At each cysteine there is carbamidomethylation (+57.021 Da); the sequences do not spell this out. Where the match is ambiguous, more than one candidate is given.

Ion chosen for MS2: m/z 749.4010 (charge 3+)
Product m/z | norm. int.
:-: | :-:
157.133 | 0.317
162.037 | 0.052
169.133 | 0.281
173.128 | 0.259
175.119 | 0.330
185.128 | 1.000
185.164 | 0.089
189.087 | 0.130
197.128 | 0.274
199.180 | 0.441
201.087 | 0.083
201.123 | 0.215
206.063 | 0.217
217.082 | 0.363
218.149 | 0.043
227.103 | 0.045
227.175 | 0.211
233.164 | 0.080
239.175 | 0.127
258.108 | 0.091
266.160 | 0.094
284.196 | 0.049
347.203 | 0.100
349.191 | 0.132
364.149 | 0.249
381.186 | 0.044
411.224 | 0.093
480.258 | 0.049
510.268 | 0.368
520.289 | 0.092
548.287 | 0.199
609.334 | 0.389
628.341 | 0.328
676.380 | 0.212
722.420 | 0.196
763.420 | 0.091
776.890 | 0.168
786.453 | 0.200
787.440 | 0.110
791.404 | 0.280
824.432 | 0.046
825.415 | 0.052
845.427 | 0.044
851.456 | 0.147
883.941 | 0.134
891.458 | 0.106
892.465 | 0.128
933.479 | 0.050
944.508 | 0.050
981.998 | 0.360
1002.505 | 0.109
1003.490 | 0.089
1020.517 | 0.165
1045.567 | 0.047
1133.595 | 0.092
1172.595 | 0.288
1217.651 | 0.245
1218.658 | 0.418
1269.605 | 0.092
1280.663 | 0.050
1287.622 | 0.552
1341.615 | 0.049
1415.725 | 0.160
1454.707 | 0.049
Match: LAVPVVDHKN(deam)GTYELVYTAR
Confidence: 99%
Error: +3.1 ppm
Share of listed intensity explained: 49%
Source protein: Tripartite motif-containing protein 3 (Trim3, Q9R1R2)
Protein's organism: Mus musculus
Residues the ladder does not order: L1-A2, V6-D7, G11-Y13, T18-A19
What each peak is: b2 185.128, y11 1287.622, y5 609.334, y4 510.268, y17 2+ 981.998, y1 175.119, a2 157.133, y10 1172.595, int VP-CO 169.133, int VP 197.128, int PVVDHK 676.380, y6 722.420, y13 2+ 776.890, y12 1415.725, y7 851.456, y15 2+ 883.941, y3 347.203, int HK 266.160, int PVVD 411.224, y11-H2O 1269.605, y16 2+ 933.479, b3 284.196, int VDHK 480.258, int DHK 381.186

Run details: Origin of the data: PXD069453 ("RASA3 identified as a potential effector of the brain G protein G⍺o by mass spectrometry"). This one is from Mus musculus. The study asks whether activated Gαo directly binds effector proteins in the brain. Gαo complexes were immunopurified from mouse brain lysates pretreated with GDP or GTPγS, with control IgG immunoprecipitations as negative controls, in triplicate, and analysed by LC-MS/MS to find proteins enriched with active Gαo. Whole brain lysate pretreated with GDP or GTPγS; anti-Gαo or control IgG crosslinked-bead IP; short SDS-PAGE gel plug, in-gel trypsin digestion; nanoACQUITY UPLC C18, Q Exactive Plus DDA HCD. Sample conditions: material: whole brain lysate immunoprecipitate; treatment: control IgG IP; extract: gel plug in-gel tryptic digest. The protease here was trypsin. Spectra from Q Exactive Plus.